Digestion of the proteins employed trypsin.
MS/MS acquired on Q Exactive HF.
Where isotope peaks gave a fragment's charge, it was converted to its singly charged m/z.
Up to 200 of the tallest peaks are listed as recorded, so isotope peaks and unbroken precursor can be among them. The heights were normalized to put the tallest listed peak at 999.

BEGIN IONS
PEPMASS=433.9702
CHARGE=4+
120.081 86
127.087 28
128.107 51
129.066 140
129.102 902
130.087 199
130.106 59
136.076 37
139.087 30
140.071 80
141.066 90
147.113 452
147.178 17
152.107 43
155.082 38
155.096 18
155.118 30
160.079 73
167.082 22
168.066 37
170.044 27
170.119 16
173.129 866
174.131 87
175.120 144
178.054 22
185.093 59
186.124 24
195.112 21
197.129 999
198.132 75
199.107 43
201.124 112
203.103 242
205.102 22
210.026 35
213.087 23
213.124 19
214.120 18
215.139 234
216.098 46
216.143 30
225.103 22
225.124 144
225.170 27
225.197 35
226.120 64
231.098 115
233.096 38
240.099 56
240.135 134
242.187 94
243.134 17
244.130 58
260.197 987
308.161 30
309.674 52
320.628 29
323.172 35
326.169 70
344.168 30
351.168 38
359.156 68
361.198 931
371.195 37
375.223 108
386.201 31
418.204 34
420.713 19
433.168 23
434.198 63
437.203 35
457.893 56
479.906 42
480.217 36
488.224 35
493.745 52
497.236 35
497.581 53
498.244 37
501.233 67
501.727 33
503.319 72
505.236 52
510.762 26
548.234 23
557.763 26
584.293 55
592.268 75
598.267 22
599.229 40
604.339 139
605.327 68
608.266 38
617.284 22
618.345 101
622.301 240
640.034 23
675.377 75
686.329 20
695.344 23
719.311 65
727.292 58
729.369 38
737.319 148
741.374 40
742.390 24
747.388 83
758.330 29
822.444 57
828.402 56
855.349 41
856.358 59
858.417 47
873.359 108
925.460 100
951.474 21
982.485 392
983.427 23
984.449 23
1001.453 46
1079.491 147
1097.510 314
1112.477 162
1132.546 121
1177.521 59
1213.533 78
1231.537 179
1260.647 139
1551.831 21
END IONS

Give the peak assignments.
147.11 y1, 260.20 y2, 375.22 y3, 503.32 y4, 618.35 y5, 309.67 y5++, 747.39 y6, 1132.55 y9, 1260.65 y10, 695.34 y11++, 497.58 y12+++, 243.13 b2, 858.42 b7, 493.75 b8++, 129.10 y1-H2O, 130.09 y1-NH3, 242.19 y2-H2O, 729.37 y6-H2O, 225.12 b2-H2O, 326.17 b3-H2O, 584.29 b5-NH3, 420.71 b7-H2O++, 1097.51 b9-H2O, 1213.53 b10-NH3, 215.14 a2, 359.16 int. DKD, 386.20 int. KEQ, 501.23 int. QEDK, 130.11 y1-H2O isotope, 216.14 a2 isotope

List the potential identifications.
ELTEKEQQEDKDLK
Chance of being right: 99%

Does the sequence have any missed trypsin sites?
The number of missed sites is 2: after K5 and K11.